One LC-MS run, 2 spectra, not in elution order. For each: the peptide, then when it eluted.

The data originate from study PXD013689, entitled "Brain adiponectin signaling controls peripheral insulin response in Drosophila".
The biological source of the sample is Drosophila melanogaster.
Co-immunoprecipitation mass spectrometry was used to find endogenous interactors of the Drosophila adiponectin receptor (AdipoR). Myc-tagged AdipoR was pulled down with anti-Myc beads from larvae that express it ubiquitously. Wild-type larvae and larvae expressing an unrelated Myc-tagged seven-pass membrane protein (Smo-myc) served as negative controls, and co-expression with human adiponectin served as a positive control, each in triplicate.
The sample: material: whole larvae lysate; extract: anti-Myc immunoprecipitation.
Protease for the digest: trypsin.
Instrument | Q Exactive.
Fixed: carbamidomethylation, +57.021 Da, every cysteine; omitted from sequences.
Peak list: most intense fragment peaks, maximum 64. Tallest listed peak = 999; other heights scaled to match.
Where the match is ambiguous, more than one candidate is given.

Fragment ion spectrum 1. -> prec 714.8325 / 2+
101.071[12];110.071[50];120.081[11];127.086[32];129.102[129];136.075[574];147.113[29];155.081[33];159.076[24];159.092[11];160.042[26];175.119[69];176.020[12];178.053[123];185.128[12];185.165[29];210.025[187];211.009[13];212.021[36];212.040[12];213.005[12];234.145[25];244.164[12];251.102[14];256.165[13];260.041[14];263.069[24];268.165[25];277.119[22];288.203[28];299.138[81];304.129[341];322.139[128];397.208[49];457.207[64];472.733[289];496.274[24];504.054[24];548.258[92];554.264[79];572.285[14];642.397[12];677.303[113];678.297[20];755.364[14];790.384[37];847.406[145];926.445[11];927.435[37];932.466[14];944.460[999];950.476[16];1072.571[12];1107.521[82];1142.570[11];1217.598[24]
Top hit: ASYYPGIEGCGVR
Match probability: 99%
Fragment matches:
| m/z | ion |
|---|---|
| 175.12 | y1+ |
| 548.26 | y5+ |
| 677.30 | y6+ |
| 790.38 | y7+ |
| 847.41 | y8+ |
| 944.46 | y9+ |
| 472.73 | y9++ |
| 1107.52 | y10+ |
| 554.26 | y10++ |
| 159.08 | b2+ |
| 322.14 | b3+ |
| 926.45 | y9-H2O+ |
| 927.44 | y9-NH3+ |
| 304.13 | b3-H2O+ |
| 127.09 | internal PG-CO |
| 155.08 | internal PG |
| 251.10 | internal SY |
| 268.17 | internal PGI |
| 397.21 | internal PGIE |
| 136.08 | immonium Y |
Eluted at 86.8 min

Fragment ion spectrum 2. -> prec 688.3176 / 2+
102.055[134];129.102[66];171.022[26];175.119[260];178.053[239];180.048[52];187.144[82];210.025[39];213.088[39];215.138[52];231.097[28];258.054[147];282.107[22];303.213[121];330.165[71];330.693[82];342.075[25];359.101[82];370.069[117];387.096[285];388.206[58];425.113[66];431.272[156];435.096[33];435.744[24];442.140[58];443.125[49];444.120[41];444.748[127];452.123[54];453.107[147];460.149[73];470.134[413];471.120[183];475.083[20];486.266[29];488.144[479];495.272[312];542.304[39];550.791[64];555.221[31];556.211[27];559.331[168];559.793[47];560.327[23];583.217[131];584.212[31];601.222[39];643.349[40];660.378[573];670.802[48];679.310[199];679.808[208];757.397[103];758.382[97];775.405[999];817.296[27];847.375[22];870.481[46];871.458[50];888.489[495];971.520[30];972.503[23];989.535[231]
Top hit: CN(-nh3)ETLDTQQKR
Match probability: 90%
Fragment matches:
| m/z | ion |
|---|---|
| 175.12 | y1+ |
| 303.21 | y2+ |
| 431.27 | y3+ |
| 559.33 | y4+ |
| 660.38 | y5+ |
| 330.69 | y5++ |
| 775.41 | y6+ |
| 388.21 | y6++ |
| 888.49 | y7+ |
| 444.75 | y7++ |
| 989.54 | y8+ |
| 495.27 | y8++ |
| 559.79 | y9++ |
| 258.05 | b2+ |
| 387.10 | b3+ |
| 488.14 | b4+ |
| 817.30 | b7+ |
| 542.30 | y4-NH3+ |
| 643.35 | y5-NH3+ |
| 757.40 | y6-H2O+ |
| 758.38 | y6-NH3+ |
| 870.48 | y7-H2O+ |
| 871.46 | y7-NH3+ |
| 435.74 | y7-H2O++ |
| 971.52 | y8-H2O+ |
| 972.50 | y8-NH3+ |
| 486.27 | y8-H2O++ |
| 550.79 | y9-H2O++ |
| 370.07 | b3-NH3+ |
| 470.13 | b4-H2O+ |
| 471.12 | b4-NH3+ |
| 583.22 | b5-H2O+ |
| 359.10 | a3+ |
| 460.15 | a4+ |
| 679.31 | p-H2O++ |
| 679.81 | p-NH3++ |
| 187.14 | internal TL-CO |
| 213.09 | internal ET-H2O |
| 215.14 | internal TL |
| 231.10 | internal ET |
| 330.17 | internal TLD |
| 102.06 | immonium E |
Eluted at 50.8 min